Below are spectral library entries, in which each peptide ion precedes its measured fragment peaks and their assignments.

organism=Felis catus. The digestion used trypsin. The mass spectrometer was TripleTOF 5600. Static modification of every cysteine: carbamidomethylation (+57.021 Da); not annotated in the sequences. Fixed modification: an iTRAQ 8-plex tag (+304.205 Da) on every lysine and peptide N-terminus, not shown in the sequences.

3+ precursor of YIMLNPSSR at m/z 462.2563
```
'761.435','10'
'753.378','13'
'752.394','9'
'752.363','9'
'673.374','14' y6
'624.342','10'
'581.359','42' b2
'581.338','12'
'561.291','11'
'560.289','10' y5
'560.266','15'
'553.359','11' a2
'543.250','11' y5-NH3
'519.337','10'
'519.313','19'
'518.326','15'
'518.311','16'
'491.321','13'
'490.336','12'
'468.284','62' b1
'468.263','93'
'453.231','12'
'451.317','100'
'446.235','51' y4
'440.287','15' a1
'440.268','24'
'434.251','11'
'429.211','14' y4-NH3
'419.252','60'
'404.273','9'
'362.233','14'
'349.182','14' y3
'322.187','13'
'305.211','35' tag ion
'305.210','34'
'304.227','11'
'272.121','13'
'235.106','11'
'219.194','30'
'217.138','11'
'213.161','13'
'207.113','13'
'205.193','14'
'203.184','27'
'202.084','12'
'201.183','45'
'201.088','9'
'185.166','24'
'175.118','49' y1
'174.132','14'
'162.094','9'
'160.090','9'
'158.092','27' y1-NH3
'157.099','9'
'149.119','13'
'147.109','13'
'145.105','30'
'143.117','15'
'143.102','17'
'141.094','16'
'139.089','10'
'136.076','41' imm Y
'129.104','10'
'104.053','21' imm M
```
ID confidence: 99%

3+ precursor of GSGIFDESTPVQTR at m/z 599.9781
```
'1032.528','25'
'917.469','29' y8
'899.464','18' y8-H2O
'881.460','47' b6
'788.445','37'
'779.314','27'
'766.442','15' b5
'752.425','20'
'717.412','15'
'717.386','22'
'713.411','18'
'701.393','27' y6
'637.329','16'
'619.398','25'
'619.363','80' b4
'603.395','13'
'603.369','51'
'602.366','30'
'591.390','33'
'591.360','54'
'583.329','15' y5-NH3
'575.391','13'
'506.321','14'
'506.290','100' b3
'506.274','84'
'503.296','33' y4
'492.344','20'
'488.284','22' b3-H2O
'475.322','44'
'451.317','40'
'451.303','21'
'449.266','34' b2
'447.318','22'
'433.262','16'
'404.235','14'
'404.224','23' y3
'387.202','14' y3-NH3
'369.186','18'
'362.234','88' b1
'323.183','13'
'316.154','13'
'305.220','15'
'298.142','20'
'276.165','14' y2
'263.104','17'
'229.129','14'
'229.114','13'
'219.192','23'
'217.086','15'
'205.192','15'
'203.182','20'
'201.183','38'
'201.128','19'
'197.135','13'
'185.055','14'
'175.119','46' y1
'169.133','26'
'163.101','13'
'158.090','14' y1-NH3
'157.100','17'
'145.099','16'
'143.106','13'
'141.089','13'
'136.072','13'
```
ID confidence: 99%

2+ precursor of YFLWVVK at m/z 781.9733
```
'1800.865','14'
'1687.773','28'
'1562.969','30'
'1562.935','100'
'1258.794','16'
'1258.739','30'
'1258.699','12'
'1095.687','10' y6
'1095.634','10'
'1014.549','10'
'1013.582','21' b5
'948.604','15' y5
'915.513','14'
'914.485','13'
'906.461','10'
'886.485','11'
'877.487','16'
'877.472','13'
'877.462','11'
'835.528','13' y4
'788.345','11'
'728.450','11'
'728.425','26' b3
'728.405','13'
'717.404','10'
'651.396','17'
'651.375','16'
'649.465','12' y3
'649.438','13'
'615.338','40' b2
'607.405','15'
'587.352','14' a2
'580.352','11'
'550.382','26' y2
'548.365','11'
'508.337','16'
'490.307','11'
'468.276','45' b1
'468.253','17'
'451.316','66' y1
'451.299','17'
'440.283','13' a1
'434.259','13'
'418.298','11'
'305.223','12'
'305.207','25'
'255.089','11'
'227.108','23'
'223.205','15'
'219.195','27'
'205.194','22'
'203.186','21'
'201.186','43'
'199.109','15'
'175.121','12'
'159.095','29'
'145.111','13'
'143.113','36'
'141.097','14'
'139.090','12'
'136.077','18' imm Y
'130.067','10'
'129.107','16'
'110.074','22'
```
ID confidence: 99%